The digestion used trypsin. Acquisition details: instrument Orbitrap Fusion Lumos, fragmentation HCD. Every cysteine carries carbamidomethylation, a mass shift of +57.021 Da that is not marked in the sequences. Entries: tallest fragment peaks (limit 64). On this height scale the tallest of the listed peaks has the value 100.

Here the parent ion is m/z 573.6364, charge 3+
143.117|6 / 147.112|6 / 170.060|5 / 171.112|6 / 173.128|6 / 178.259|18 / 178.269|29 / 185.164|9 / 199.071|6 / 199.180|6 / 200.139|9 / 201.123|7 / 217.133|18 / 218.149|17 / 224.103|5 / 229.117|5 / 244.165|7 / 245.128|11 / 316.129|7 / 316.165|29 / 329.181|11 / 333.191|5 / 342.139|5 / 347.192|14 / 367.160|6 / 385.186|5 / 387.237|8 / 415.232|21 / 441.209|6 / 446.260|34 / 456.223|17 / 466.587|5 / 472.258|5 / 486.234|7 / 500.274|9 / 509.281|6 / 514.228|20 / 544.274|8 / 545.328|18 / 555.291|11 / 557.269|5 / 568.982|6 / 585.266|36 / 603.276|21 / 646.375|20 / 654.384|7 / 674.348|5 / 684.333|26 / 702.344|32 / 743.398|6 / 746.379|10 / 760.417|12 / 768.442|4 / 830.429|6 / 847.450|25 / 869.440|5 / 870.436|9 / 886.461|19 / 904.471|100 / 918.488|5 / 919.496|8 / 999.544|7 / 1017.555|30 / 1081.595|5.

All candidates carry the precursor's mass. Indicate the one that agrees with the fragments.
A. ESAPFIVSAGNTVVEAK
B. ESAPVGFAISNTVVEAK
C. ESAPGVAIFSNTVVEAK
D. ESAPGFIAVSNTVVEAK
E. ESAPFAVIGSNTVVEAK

The answer is E, ESAPFAVIGSNTVVEAK.

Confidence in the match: almost certain
Fragment annotation:
m/z 904.471: y9
m/z 585.266: b6-H2O
m/z 446.260: y4
m/z 702.344: b7
m/z 1017.555: y10
m/z 316.165: internal APF
m/z 684.333: b7-H2O
m/z 847.450: y8
m/z 603.276: b6
m/z 415.232: internal PFAV
m/z 646.375: y6
m/z 514.228: b5-H2O
m/z 886.461: y9-H2O
m/z 217.133: internal PF-CO
m/z 545.328: y5
m/z 218.149: y2
m/z 347.192: y3
m/z 760.417: y7
m/z 329.181: y3-H2O
m/z 245.128: internal PF
m/z 500.274: y10-H2O++
m/z 200.139: y2-H2O
m/z 999.544: y10-H2O
m/z 201.123: y2-NH3
m/z 171.112: internal AV
m/z 509.281: y10++
m/z 147.112: y1
m/z 143.117: internal AV-CO
m/z 199.071: b2-H2O
m/z 367.160: b4-H2O
m/z 743.398: y7-NH3
m/z 830.429: y8-NH3
m/z 229.117: internal VE
m/z 674.348: a7